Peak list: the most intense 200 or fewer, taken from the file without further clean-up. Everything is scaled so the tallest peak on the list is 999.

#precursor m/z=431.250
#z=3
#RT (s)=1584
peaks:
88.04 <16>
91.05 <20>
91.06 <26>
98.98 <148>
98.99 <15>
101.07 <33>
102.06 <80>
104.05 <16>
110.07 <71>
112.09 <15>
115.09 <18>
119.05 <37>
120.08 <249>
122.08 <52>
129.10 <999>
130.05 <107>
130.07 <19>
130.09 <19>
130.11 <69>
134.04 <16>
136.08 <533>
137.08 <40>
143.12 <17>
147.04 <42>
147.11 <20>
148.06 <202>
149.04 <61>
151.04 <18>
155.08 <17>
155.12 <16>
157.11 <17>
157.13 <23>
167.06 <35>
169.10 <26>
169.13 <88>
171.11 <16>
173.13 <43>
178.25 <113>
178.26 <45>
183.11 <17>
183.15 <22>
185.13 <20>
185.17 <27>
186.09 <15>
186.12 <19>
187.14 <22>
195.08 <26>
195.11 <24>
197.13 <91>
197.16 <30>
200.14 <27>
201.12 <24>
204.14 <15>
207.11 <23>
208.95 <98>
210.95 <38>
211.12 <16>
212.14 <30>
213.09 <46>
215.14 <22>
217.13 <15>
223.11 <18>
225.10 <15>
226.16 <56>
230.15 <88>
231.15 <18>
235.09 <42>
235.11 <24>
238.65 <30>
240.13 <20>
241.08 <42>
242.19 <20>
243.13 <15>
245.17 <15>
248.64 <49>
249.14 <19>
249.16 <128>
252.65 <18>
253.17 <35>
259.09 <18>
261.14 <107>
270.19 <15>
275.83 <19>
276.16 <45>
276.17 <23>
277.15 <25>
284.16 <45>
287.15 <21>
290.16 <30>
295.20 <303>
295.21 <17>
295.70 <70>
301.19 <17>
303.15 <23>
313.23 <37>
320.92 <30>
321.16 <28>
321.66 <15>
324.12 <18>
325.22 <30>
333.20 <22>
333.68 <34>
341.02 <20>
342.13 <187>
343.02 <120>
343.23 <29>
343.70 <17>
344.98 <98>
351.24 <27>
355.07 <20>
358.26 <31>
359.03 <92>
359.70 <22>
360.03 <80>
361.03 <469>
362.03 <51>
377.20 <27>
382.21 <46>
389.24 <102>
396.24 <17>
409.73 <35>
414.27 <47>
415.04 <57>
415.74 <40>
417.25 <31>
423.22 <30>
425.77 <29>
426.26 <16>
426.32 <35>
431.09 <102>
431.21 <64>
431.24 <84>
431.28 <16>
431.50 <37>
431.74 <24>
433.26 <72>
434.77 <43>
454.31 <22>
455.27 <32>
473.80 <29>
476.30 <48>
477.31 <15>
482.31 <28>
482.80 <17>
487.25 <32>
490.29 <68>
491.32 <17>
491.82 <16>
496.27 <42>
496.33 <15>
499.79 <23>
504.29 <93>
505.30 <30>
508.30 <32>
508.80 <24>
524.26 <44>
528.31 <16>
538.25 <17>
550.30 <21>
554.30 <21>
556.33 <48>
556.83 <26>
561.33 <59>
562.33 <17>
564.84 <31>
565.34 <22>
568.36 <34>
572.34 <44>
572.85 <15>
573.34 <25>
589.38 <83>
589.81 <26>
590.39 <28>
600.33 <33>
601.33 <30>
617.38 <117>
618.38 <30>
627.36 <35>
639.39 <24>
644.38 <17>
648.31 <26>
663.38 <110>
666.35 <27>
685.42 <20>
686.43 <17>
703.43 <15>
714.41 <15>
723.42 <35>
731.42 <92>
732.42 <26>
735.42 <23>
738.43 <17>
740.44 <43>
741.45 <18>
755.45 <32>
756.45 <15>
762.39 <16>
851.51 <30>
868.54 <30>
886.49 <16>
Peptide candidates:
1) YIRALNATKLE, firm
Modifications: none
Chemical formula: C58H98N16O17
Theoretical neutral mass: 1290.7296 Da
Backbone bonds with an ion: 10 of 10
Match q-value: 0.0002
Protein: DDB1- and CUL4-associated factor 13 (DCAF13, Q9NV06)
Protein positions: 41-51
Taxon: Homo sapiens
Residues the ladder does not order: none
Annotated peaks: immonium E at 102.06 | immonium R-NH3 at 112.09 | y1-H2O at 130.05 | immonium Y at 136.08 | immonium Y+i at 137.08 | y1 at 148.06 | b3²⁺ at 217.13 | y2-H2O at 243.13 | a2 at 249.16 | b4²⁺ at 252.65 | y2 at 261.14 | b2 at 277.15 | internal ATK at 301.19 | internal TKL-H2O at 325.22 | internal TKL at 343.23 | y3 at 389.24 | internal ATKL at 414.27 | b3 at 433.26 | internal IRAL at 454.31 | internal RALN at 455.27 | a4 at 476.30 | y4 at 490.29 | y9-NH3²⁺ at 499.79 | b4 at 504.29 | b4+i at 505.30 | y9²⁺ at 508.30 | y9²⁺+i at 508.80 | y10-NH3²⁺ at 556.33 | y10-NH3²⁺+i at 556.83 | y5 at 561.33 | y5+i at 562.33 | y10²⁺ at 564.84 | y10²⁺+i at 565.34 | b10²⁺ at 572.85 | a5 at 589.38 | a5+i at 590.39 | b5 at 617.38 | b5+i at 618.38 | a6 at 703.43 | b6 at 731.42 | b6+i at 732.42

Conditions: The sample analysed here came from Homo sapiens. The sample: material: cell lysate affinity pull-down; extract: anti-HA pull-down. enzyme=Glu-C. The instrument in this experiment was Orbitrap Fusion Lumos; ions were fragmented by HCD.